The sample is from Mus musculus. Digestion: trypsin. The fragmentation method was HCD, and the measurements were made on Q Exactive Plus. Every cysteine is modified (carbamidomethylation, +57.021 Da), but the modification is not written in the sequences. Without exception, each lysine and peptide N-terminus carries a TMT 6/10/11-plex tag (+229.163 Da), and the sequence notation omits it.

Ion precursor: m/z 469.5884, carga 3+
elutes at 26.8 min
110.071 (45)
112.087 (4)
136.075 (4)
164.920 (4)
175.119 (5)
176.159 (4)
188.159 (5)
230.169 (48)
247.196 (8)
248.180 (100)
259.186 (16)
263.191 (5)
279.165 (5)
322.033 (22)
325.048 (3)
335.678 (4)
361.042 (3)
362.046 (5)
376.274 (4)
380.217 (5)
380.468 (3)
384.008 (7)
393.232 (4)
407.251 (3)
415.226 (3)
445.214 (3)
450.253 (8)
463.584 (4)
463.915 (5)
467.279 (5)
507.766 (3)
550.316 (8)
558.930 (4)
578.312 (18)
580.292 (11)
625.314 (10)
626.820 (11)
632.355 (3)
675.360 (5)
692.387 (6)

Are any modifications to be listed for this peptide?
No.

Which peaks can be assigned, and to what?
y1 +K 376.274, y4 +MQG 692.387, y5++ +H 415.226, y7++ +QG 507.766, b1 +Y 393.232, b3 +QG 578.312, y4-NH3 675.360, a3 550.316, precursor-H2O+++ 463.584, precursor-NH3+++ 463.915, Imm-H 110.071, Imm-Y 136.075, tag ion 230.169

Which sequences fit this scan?
* YQGHMQGK	85%
* anything else	15%

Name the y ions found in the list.
y1, y4, y5 and y7.

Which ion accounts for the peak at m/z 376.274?
Peak m/z 376.274 -> y1: the last residue (K), charge 1+.

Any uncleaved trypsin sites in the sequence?
No site was missed.